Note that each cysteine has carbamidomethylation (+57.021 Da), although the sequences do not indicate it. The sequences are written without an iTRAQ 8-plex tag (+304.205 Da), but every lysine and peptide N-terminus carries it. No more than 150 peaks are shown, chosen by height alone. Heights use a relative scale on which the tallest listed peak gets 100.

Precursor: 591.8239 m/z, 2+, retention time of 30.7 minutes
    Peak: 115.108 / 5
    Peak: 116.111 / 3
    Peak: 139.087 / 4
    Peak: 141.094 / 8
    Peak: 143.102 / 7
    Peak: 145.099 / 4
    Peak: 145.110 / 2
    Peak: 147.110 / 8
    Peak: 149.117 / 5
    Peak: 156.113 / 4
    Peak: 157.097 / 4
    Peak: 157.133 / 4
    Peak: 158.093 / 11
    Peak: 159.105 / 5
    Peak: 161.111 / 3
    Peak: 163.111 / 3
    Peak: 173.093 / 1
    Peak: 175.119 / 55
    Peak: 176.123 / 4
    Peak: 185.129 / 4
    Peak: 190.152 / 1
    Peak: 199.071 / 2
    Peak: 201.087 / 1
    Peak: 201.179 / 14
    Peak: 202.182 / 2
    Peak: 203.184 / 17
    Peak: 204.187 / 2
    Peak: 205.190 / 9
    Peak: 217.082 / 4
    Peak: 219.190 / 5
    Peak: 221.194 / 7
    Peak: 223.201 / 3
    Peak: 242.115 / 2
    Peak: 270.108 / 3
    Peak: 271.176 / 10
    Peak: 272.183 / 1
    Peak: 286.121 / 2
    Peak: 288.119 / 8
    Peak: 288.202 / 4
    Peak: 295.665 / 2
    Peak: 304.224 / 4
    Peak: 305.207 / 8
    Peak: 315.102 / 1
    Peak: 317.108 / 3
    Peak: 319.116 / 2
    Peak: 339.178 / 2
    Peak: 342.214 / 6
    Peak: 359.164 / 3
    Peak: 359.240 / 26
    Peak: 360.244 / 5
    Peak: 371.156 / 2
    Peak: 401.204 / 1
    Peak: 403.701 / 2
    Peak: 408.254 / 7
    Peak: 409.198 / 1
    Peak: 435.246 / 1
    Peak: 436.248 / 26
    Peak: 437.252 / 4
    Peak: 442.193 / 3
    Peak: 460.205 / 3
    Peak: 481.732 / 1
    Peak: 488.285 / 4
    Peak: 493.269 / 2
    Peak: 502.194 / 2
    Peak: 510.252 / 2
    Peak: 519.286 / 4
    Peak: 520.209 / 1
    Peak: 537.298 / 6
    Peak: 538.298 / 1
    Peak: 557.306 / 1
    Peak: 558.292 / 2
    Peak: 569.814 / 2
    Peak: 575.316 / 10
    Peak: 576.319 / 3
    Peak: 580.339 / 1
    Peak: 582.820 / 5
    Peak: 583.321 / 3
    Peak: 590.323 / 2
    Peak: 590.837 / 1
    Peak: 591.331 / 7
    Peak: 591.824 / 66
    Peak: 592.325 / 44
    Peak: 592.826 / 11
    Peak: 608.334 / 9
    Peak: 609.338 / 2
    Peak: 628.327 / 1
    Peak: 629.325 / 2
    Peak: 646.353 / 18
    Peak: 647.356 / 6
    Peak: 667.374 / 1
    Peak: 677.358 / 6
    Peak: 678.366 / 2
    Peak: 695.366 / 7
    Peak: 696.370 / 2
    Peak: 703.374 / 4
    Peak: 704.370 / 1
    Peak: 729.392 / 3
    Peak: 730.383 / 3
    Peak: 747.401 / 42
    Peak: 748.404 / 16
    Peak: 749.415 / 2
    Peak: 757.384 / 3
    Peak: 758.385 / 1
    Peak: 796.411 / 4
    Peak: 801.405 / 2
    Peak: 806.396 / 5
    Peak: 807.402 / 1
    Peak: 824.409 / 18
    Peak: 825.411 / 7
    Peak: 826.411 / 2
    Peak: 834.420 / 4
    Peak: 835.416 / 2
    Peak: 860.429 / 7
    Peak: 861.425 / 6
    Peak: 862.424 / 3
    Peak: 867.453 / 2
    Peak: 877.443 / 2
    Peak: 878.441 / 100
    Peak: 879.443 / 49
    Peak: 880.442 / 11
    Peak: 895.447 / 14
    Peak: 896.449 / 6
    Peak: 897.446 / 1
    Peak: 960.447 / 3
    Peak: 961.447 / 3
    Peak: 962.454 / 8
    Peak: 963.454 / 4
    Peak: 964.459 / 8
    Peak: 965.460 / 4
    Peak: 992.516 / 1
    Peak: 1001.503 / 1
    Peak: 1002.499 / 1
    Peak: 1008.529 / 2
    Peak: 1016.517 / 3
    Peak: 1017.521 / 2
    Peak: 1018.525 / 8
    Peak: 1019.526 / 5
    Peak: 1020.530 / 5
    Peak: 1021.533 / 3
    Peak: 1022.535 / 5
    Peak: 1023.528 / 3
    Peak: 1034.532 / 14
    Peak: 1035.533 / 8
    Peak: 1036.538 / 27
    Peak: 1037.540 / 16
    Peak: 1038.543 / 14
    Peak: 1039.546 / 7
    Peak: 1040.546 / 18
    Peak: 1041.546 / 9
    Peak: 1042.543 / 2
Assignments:
| m/z | ion |
|---|---|
| 175.119 | y1 +R |
| 288.202 | y2 +L |
| 359.240 | y3 +A |
| 488.285 | y4 +E |
| 575.316 | y5 +S |
| 646.353 | y6 +A |
| 747.401 | y7 +T |
| 436.248 | b1 +M |
| 537.298 | b2 +T |
| 608.334 | b3 +A |
| 695.366 | b4 +S |
| 824.409 | b5 +E |
| 895.447 | b6 +A |
| 1008.529 | b7 +L |
| 158.093 | y1-17 |
| 271.176 | y2-17 |
| 342.214 | y3-17 |
| 557.306 | y5-18 |
| 558.292 | y5-17 |
| 628.327 | y6-18 |
| 629.325 | y6-17 |
| 729.392 | y7-18 |
| 730.383 | y7-17 |
| 519.286 | b2-18 |
| 677.358 | b4-18 |
| 806.396 | b5-18 |
| 877.443 | b6-18 |
| 408.254 | a1 |
| 580.339 | a3 |
| 667.374 | a4 |
| 796.411 | a5 |
| 867.453 | a6 |
| 582.820 | parent-18^2 |
| 591.824 | parent^2 |
| 157.133 | int. AL-28 |
| 173.093 | int. TA |
| 185.129 | int. AL |
| 199.071 | int. SE-18 |
| 201.087 | int. EA |
| 217.082 | int. SE |
| 270.108 | int. ASE-18 |
| 288.119 | int. ASE |
| 401.204 | int. SEAL |
| 115.108 | tag reporter |
| 116.111 | tag reporter |
| 176.123 | y1 13C |
| 272.183 | y2-17 13C |
| 360.244 | y3 13C |
| 437.252 | b1 13C |
| 538.298 | b2 13C |
| 576.319 | y5 13C |
| 583.321 | parent-18^2 13C |
| 592.325 | parent^2 13C |
| 592.826 | parent^2 13C2 |
| 609.338 | b3 13C |
| 647.356 | y6 13C |
| 678.366 | b4-18 13C |
| 696.370 | b4 13C |
| 748.404 | y7 13C |
| 807.402 | b5-18 13C |
| 825.411 | b5 13C |
| 826.411 | b5 13C2 |
| 896.449 | b6 13C |
| 897.446 | b6 13C2 |
Best candidate: MTASEALR [0.99]
Modified residues: only the fixed ones
Formula: C42[13C]7H87N14[15N]O16S
Calculated mass: 1181.6381 Da
Matched intensity: 49%
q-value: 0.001
Precursor neutral mass: 1181.633 Da
Order taken from the database: none

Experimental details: Species of origin: Sus scrofa domesticus. Recorded for this sample: run type: fraction series; strain: Duroc x Landrace x Large White crossbred; material: longissimus dorsi skeletal muscle; multiplexed diets: control (1.31% lysine), lysine deficiency (0.83% lysine), lysine rescue, pooled reference; fraction: 12. enzyme=trypsin. Spectra from Orbitrap Fusion, fragmentation method HCD.